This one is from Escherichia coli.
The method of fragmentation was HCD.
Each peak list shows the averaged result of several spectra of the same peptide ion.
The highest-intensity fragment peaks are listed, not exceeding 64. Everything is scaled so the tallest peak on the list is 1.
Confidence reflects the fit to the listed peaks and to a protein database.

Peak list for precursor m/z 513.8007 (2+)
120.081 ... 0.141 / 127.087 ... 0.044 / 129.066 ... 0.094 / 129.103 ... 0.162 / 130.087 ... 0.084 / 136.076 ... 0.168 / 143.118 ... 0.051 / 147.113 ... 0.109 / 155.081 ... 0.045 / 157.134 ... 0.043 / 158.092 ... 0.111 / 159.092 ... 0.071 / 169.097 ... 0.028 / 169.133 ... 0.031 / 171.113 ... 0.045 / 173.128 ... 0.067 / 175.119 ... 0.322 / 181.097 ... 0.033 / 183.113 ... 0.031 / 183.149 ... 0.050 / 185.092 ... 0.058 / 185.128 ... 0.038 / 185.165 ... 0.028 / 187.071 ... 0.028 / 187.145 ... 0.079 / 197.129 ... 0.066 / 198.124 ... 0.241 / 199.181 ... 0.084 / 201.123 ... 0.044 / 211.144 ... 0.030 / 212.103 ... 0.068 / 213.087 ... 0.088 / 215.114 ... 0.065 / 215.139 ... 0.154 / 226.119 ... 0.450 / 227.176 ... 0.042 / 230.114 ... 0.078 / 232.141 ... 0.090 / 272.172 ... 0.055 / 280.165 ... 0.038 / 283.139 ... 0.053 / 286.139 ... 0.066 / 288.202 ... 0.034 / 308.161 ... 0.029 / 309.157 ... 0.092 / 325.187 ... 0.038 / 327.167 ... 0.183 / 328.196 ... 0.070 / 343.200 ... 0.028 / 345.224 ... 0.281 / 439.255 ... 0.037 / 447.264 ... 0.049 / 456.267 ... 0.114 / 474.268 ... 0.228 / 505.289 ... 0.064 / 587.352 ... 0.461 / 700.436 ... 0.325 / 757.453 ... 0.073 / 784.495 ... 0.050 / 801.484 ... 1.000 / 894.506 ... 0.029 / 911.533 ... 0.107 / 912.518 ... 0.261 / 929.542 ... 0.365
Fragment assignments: 175.119 y1 +R, 232.141 y2 +G, 345.224 y3 +L, 474.268 y4 +E, 587.352 y5 +L, 700.436 y6 +I, 801.484 y7 +T, 929.542 y8 +Q, 226.119 b2 +PQ, 327.167 b3 +T, 158.092 y1-NH3, 215.114 y2-NH3, 328.196 y3-NH3, 911.533 y8-H2O, 912.518 y8-NH3, 309.157 b3-H2O, 198.124 a2, 505.289 prec-NH3²⁺, 143.118 LG-CO internal, 171.113 LG internal, 187.145 TI-CO internal, 197.129 TI-H2O internal, 199.181 IL-CO internal, 212.103 QT-H2O internal, 215.139 TI internal, 227.176 IL internal, 230.114 QT internal, 325.187 QTI-H2O internal, 343.200 QTI internal
Top hit: PQTILELGR
P(correct): 0.99
Formula: C45H79N13O14 | Calculated monoisotopic mass: 1025.5869 Da | Matched intensity: 72% | Protein match: Adenosine deaminase (add, P22333) | Residues: 21-29 | Order not shown by the fragments: none